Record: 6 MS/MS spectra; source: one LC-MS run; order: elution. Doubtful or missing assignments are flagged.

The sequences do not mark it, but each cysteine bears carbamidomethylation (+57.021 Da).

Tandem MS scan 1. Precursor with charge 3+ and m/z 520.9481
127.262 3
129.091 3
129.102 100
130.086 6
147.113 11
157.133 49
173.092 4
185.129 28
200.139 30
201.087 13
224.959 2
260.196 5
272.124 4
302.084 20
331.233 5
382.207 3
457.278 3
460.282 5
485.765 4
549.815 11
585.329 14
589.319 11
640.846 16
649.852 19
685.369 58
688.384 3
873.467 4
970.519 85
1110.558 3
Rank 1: no reliable match

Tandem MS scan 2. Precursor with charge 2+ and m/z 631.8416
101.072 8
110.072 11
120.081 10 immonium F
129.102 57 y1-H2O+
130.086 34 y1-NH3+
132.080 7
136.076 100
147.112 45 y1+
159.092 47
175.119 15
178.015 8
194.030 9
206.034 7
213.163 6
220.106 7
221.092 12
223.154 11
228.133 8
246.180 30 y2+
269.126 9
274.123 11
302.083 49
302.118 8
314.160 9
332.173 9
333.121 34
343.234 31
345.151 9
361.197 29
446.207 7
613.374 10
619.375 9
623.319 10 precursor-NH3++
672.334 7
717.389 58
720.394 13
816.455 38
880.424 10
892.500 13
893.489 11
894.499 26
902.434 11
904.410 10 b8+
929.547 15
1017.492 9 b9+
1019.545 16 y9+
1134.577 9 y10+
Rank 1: KDGFNVENIVK, probability 90%
Apparently also in the isolation window: M(+15.99)GQLVGTIAAER/2 at m/z 631.33, with 175.12 [y1+]; 333.12 [b3+]; 446.21 [b4+]; 717.39 [y7+]; 816.46 [y8+]

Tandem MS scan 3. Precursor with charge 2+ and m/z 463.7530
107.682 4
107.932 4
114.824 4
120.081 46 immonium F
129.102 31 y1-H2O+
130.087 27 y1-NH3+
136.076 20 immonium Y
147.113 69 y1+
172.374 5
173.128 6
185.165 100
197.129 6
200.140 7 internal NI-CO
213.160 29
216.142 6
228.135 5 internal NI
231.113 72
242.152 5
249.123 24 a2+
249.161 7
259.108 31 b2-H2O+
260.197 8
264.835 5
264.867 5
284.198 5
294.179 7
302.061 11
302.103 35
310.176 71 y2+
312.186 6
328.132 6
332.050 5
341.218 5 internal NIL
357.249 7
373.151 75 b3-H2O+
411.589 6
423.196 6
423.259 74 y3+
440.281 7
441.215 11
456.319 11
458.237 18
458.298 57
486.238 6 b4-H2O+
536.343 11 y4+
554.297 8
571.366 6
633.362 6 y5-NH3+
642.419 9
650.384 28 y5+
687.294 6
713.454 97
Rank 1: EFNILYK, probability 95%

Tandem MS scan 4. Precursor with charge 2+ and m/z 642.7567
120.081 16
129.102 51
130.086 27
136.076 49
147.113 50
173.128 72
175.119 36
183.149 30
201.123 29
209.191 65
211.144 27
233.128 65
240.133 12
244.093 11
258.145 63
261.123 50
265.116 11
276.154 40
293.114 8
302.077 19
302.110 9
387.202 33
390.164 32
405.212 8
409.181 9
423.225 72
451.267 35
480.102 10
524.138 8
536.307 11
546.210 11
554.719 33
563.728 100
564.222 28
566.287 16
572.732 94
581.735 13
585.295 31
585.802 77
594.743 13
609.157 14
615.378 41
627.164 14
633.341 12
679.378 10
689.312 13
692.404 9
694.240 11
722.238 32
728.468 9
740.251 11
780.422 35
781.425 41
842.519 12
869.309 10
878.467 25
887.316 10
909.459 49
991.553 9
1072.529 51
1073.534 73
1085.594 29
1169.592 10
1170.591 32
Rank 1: unidentified

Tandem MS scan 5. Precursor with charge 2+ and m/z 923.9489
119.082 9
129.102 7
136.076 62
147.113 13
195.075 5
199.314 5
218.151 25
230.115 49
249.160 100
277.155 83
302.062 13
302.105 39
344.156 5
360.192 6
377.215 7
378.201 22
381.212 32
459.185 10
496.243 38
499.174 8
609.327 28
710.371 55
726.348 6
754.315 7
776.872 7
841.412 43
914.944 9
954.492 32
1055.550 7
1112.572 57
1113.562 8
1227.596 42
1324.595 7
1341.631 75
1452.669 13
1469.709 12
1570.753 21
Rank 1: not identified

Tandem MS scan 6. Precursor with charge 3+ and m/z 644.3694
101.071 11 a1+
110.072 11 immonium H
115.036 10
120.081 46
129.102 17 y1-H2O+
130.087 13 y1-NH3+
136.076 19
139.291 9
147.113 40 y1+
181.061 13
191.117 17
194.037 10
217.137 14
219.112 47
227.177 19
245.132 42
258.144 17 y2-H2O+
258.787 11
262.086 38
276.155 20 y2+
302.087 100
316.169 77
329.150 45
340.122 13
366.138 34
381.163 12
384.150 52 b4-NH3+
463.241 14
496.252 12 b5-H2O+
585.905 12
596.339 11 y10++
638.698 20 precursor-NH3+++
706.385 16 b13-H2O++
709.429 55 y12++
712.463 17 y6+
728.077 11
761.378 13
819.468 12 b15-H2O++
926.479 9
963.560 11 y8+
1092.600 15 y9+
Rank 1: QGNTIILVEHNPLLIEK, probability 90%

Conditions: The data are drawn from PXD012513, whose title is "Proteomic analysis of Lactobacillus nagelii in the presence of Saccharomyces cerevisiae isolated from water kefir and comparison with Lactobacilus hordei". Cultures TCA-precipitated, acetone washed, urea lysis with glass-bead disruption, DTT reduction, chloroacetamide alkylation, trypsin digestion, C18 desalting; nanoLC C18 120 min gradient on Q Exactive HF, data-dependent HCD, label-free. Experimental condition: organism: Liquorilactobacillus hordei; strain: TMW 1.1822; material: whole culture cells; treatment: none (single culture); time: 10 hour; medium: water kefir medium. The sample was digested using trypsin. Fragmentation was carried out by HCD, with Q Exactive HF as the instrument.